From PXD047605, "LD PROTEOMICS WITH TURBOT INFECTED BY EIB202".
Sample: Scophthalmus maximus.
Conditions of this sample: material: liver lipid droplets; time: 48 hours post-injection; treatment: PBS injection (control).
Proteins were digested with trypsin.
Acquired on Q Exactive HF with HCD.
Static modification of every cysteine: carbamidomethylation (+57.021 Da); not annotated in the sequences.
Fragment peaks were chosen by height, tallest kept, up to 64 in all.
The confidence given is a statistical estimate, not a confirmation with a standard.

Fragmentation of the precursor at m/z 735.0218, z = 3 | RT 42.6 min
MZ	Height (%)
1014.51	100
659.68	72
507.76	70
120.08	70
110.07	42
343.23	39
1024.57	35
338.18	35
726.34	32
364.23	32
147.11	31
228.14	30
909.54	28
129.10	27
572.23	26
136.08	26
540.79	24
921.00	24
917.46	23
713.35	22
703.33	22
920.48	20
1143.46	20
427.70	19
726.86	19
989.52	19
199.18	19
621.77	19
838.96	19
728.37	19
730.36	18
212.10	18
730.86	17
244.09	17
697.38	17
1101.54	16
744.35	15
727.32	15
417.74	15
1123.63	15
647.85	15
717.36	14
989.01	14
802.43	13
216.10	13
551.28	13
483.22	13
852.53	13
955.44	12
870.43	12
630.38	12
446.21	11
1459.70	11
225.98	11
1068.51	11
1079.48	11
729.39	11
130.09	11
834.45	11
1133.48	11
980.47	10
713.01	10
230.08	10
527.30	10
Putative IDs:
1. NEGTVTAAPNFSPN[Deamidated]GDAAVLEK - fairly confident, 90%
PTMs: deamidation on N14
Formula: C94H147N25O36
Theoretical neutral mass: 2202.0441 Da
Precursor mass error: -0.2 ppm
Share of listed intensity explained: 38%
Order not shown by the fragments: N1-E2, G3-A8, P9-N10, G15-D16, A17-E21
Assignments: {"immonium F": 120.08, "y1-H2O": 129.10, "y1-NH3": 130.09, "y1": 147.11, "a2": 216.10, "b2": 244.09, "internal PNFS": 446.21, "b5-H2O": 483.22, "y10 2+": 507.76, "y11 2+": 551.28, "y6": 630.38, "b8-H2O": 726.34, "b8-NH3": 727.32, "y14 2+": 730.36, "b8": 744.35, "y8": 802.43, "y9": 917.46, "b10": 955.44, "y10": 1014.51, "y11": 1101.54, "y14": 1459.70}